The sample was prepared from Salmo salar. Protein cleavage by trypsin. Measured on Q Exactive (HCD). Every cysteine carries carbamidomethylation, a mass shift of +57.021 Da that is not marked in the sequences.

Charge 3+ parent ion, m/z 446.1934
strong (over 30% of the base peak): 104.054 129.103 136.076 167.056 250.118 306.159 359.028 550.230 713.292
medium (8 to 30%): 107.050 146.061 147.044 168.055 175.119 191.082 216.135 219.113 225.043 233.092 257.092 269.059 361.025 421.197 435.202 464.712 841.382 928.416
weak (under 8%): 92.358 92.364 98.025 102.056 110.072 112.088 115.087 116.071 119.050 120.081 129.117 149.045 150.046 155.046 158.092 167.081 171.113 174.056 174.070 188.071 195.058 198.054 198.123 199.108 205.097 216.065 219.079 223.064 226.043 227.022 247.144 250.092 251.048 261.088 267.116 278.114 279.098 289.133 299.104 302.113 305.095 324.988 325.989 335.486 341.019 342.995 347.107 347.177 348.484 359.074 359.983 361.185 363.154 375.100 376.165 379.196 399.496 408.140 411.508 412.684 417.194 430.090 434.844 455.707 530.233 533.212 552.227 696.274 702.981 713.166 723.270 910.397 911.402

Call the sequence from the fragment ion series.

The precursor at m/z 446.1934, charge 3+, has a neutral mass of 1335.558 Da.

y series, read from the C-terminus, beginning at water plus a proton (19.018):
y1 175.119: +156.101 = R
y2 306.159: +131.040 = M
y3 435.202: +129.043 = E
y4 550.230: +115.028 = D
y5 713.292: +163.062 = Y
y6 841.382: +128.090 = K
y7 928.416: +87.034 = S
Remaining mass between the last y ion and MH+: 408.15 = a gap of unknown composition

Putting the steps together: <gap 408.15>SKYDEMR. This is not a full sequence.

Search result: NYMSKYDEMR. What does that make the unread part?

NYM accounts for the 408.15 gap (calc. 408.147).
The whole peptide comes to 1335.559 Da, against 1335.558 measured.

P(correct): 99%
Peak identities: y1 +R = 175.12, y2 +M = 306.16, y3 +E = 435.20, y4 +D = 550.23, y5 +Y = 713.29, y6 +K = 841.38, y6(2+) = 421.20, y7 +S = 928.42, y7(2+) = 464.71, y8(2+) +M = 530.23, b2 +NY = 278.11, y1-17 = 158.09, y2-17 = 289.13, y3-18 = 417.19, y6-17(2+) = 412.68, y7-18(2+) = 455.71, b2-17 = 261.09, a2 = 250.12, internal-SK-18 = 198.12, internal-SK = 216.14, internal-MS = 219.08, internal-YD = 279.10, internal-MSK = 347.18, internal-SKY-18 = 361.19, internal-SKY = 379.20, internal-YDE = 408.14, immonium E = 102.06, immonium M = 104.05, immonium R-17 = 112.09, immonium Y = 136.08